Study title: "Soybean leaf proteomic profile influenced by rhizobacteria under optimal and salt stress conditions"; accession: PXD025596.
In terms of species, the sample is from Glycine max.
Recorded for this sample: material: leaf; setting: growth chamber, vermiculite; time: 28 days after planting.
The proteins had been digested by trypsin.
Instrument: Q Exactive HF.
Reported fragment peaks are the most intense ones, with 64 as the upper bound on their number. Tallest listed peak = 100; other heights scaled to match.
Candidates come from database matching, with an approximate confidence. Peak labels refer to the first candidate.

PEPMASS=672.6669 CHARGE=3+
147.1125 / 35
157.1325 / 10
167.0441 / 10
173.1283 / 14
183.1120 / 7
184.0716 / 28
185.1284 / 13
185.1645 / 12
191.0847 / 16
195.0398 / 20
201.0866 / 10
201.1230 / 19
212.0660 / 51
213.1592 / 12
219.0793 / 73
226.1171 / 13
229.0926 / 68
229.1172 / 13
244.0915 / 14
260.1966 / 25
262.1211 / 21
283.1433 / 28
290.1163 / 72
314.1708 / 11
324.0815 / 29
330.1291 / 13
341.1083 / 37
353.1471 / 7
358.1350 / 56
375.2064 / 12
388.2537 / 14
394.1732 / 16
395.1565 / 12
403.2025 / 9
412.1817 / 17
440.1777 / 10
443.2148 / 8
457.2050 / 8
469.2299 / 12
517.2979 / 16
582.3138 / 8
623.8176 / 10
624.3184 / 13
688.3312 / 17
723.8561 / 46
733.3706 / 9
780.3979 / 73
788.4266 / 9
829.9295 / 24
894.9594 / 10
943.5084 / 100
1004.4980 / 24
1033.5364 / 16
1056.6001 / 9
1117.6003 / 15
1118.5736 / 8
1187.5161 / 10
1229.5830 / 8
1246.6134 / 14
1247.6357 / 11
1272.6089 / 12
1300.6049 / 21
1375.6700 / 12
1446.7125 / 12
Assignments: y1 147.11, y2 260.20, y4 388.25, y5 517.30, y7 788.43, y9 1004.50, y11 1246.61, y11 2+ 623.82, y12 1375.67, y12 2+ 688.33, y13 1446.71, y13 2+ 723.86, y14 2+ 780.40, y15 2+ 829.93, b2 229.09, b3 358.14, b4 457.21, b2-NH3 212.07, b3-NH3 341.11, b4-NH3 440.18, LA-CO internal 157.13, IS-CO internal 173.13, IS-H2O internal 183.11, LA internal 185.13, VL-CO internal 185.16, AE internal 201.09, IS internal 201.12, VL internal 213.16, EV internal 229.12, NE internal 244.09, LAE internal 314.17, AEE internal 330.13, LAEE internal 443.21, y11 2+ isotope 624.32
Suggested sequence: NNEVLAEEISERDEGALK (very high, 99%)
Modified residues: none
Monoisotopic mass: 2014.9807 Da
Probable co-eluting peptide: M(ox)AAIPLEELQSK, 2+, precursor 673.36. Ions: b2 219.08, b3 290.12, b4 403.20, y6 733.37, y8 943.51